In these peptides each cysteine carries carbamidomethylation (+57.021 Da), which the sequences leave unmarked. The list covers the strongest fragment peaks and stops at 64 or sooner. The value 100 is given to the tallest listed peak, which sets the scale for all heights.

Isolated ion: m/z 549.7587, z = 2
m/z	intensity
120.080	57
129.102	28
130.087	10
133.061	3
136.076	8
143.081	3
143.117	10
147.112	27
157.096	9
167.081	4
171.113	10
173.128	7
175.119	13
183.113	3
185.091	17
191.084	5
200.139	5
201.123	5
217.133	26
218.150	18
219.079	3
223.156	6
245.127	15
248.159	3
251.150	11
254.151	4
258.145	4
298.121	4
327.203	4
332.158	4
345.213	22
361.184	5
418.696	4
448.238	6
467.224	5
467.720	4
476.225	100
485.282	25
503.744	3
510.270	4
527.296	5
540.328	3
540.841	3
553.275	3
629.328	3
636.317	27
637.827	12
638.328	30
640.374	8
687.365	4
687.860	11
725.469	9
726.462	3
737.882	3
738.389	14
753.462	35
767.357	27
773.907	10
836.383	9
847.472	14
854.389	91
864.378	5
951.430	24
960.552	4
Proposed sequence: FPSMSTTEAK (almost certain)
Modifications: none
Formula: C47H75N11O17S
Share of listed intensity explained: 58%
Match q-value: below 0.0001
Observed mass: 1097.503 Da
Peaks accounted for: 476.225 y(9)++, 854.389 y(8), 120.080 immonium F, 129.102 y(1)-H2O, 636.317 y(6), 767.357 y(7), 147.112 y(1), 217.133 a(2), 218.150 y(2), 185.091 internal PS, 245.127 b(2), 130.087 y(1)-NH3, 836.383 y(8)-H2O, 157.096 internal PS-CO, 448.238 y(4), 200.139 y(2)-H2O, 201.123 y(2)-NH3, 191.084 internal SM-CO, 418.696 y(8)-H2O++, 332.158 b(3), 167.081 internal PS-H2O, 219.079 internal SM

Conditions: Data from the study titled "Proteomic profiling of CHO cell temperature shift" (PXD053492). Source species: Cricetulus griseus. Protein digestion was performed with trypsin. The instrument was Orbitrap Eclipse, and the fragmentation method was HCD.